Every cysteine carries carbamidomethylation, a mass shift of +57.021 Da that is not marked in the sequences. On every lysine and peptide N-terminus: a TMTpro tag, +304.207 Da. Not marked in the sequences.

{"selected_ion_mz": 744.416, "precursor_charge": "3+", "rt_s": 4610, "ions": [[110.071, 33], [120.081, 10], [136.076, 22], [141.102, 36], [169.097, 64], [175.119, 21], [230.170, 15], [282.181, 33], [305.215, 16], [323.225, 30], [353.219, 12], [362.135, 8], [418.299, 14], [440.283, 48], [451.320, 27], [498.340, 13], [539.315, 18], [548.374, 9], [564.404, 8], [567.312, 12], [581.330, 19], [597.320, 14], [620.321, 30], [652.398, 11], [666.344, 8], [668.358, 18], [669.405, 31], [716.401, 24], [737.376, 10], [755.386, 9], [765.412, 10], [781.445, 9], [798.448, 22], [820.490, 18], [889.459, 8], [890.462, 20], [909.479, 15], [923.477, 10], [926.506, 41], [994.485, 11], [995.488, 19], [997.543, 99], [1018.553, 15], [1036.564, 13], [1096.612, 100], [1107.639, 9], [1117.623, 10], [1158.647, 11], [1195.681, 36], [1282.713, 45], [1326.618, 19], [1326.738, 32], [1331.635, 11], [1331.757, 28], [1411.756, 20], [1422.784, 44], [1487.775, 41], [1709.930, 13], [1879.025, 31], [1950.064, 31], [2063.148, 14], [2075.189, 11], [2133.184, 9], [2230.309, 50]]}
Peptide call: PALAYESVVAQEGNPILR
Probability correct: 99%
Modifications: only the fixed ones
Theoretical neutral mass: 2230.2282 Da
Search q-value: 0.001
From protein: Plexin-A1 (Plxna1, A0A8I6AGW9)
Protein positions: 570-587
Taxon: Rattus norvegicus
Observed mass: 2230.226 Da
Marked peaks: 136.076 imm(Y) | 175.119 y1 | 305.215 intact tag | 498.340 y4 | 669.405 y6 | 798.448 y7 | 820.490 b5 | 909.479 y8-17 | 926.506 y8 | 997.543 y9 | 1018.553 b7-18 | 1036.564 b7 | 1096.612 y10 | 1117.623 b8-18 | 1195.681 y11 | 1282.713 y12 | 1411.756 y13

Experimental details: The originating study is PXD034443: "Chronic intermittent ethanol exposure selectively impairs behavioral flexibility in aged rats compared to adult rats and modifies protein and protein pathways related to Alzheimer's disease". Source species: Rattus norvegicus. Sample details: material: hippocampus; time: young adult (8 weeks old at start); tmt mix: ethanol gavage and water gavage rats; fraction: 4. Proteolysis was carried out with trypsin. The mass spectrometer used for acquisition was Q Exactive HF.